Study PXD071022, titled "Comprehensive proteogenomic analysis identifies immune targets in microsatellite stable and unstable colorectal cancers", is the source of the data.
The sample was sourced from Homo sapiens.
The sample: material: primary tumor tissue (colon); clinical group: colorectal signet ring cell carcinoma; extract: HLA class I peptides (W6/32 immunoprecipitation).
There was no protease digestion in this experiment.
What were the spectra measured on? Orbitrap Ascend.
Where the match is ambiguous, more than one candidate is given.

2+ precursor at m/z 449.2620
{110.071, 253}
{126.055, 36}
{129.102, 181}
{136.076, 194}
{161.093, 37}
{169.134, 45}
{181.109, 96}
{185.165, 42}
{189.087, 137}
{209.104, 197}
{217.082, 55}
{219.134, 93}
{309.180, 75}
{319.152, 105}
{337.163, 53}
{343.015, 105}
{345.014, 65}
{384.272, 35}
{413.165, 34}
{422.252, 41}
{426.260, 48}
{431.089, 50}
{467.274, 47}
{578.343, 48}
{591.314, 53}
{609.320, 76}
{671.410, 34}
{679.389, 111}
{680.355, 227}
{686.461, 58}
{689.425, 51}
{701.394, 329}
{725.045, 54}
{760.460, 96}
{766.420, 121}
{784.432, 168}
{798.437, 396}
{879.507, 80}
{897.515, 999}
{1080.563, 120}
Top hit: HAQIKTSL
ID confidence: 99%
Molecular formula: C39H68N12O12
Calculated monoisotopic mass: 896.5080 Da
Bonds covered: 6 of 7
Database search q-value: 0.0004
Protein's organism: Homo sapiens
Observed mass: 896.509 Da
Order not fixed by the main ion series: I4-K5
Assignments:
imm. H: 110.07
a2: 181.11
b2: 209.10
y2: 219.13
b3-H2O: 319.15
b3: 337.16
b5: 578.34
y6-H2O: 671.41
b6: 679.39
y6: 689.43
y7: 760.46
b7: 766.42
parent: 897.52